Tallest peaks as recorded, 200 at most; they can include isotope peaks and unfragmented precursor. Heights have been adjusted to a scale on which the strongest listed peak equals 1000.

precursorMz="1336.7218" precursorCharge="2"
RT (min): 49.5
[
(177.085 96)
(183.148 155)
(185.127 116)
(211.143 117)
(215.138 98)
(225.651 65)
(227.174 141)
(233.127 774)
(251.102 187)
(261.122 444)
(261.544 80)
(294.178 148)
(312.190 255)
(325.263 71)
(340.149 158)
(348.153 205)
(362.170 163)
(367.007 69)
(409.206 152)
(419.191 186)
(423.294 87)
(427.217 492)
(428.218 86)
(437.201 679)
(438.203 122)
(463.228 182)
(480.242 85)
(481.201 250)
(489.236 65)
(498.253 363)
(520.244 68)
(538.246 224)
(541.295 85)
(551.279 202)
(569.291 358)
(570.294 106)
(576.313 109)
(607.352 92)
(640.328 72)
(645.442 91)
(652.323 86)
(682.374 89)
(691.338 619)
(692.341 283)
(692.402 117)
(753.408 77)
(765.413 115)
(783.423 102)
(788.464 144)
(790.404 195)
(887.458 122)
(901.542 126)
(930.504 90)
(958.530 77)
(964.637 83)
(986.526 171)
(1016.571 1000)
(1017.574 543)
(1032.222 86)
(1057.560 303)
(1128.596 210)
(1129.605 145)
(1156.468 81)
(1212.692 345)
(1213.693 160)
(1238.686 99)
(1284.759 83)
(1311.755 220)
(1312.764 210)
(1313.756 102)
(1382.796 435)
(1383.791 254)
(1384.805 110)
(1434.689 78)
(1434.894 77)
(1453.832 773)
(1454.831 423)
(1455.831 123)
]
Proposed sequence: LLVPIHDLDPVVAAPLTDAALTPYSA
Confidence: 99%
Could also be: none found
Modifications: none; Chemical formula: C124H198N28O37; Error: -6.8 ppm; Intensity explained: 64%; Bonds covered: 13 of 25; Source protein: alcohol dehydrogenase (Fjoh_4167, A5FC99); Position in protein: 132-157; Observed mass: 2671.429 Da; Order not shown by the fragments: V3-P4, I5-D7, P10-V11, P15-L21, S25-A26
Explained peaks:
| m/z | ion |
|---|---|
| 177.09 | y2 |
| 340.15 | y3 |
| 437.20 | y4 |
| 538.25 | y5 |
| 227.17 | b2 |
| 423.29 | b4 |
| 788.46 | b7 |
| 901.54 | b8 |
| 1016.57 | b9 |
| 1212.69 | b11 |
| 1311.76 | b12 |
| 1382.80 | b13 |
| 1453.83 | b14 |
| 419.19 | y4-H2O |
| 294.18 | PLT-H2O internal |
| 312.19 | PLT internal |
| 348.15 | PYS internal |
| 362.17 | TPY internal |
| 427.22 | PLTD internal |
| 463.23 | PIHD internal |
| 481.20 | HDLD internal |
| 498.25 | PLTDA internal |
| 569.29 | PLTDAA internal |
| 576.31 | PIHDL internal |
| 691.34 | PIHDLD internal |
| 428.22 | PLTD internal isotope |
| 438.20 | y4 isotope |
| 570.29 | PLTDAA internal isotope |
| 692.34 | PIHDLD internal isotope |
| 1017.57 | b9 isotope |
| 1213.69 | b11 isotope |
| 1312.76 | b12 isotope |
| 1383.79 | b13 isotope |
| 1384.81 | b13 2nd isotope |
| 1454.83 | b14 isotope |
| 1455.83 | b14 2nd isotope |

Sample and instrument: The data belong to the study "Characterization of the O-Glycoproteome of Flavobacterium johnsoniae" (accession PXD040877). Material from Flavobacterium johnsoniae UW101 was analysed. The sample: strain: UW101; material: soluble fraction; extract: SDS-PAGE gel bands, trypsin digest. Proteins were cut into peptides with trypsin. For these measurements the instrument was Orbitrap Fusion Lumos.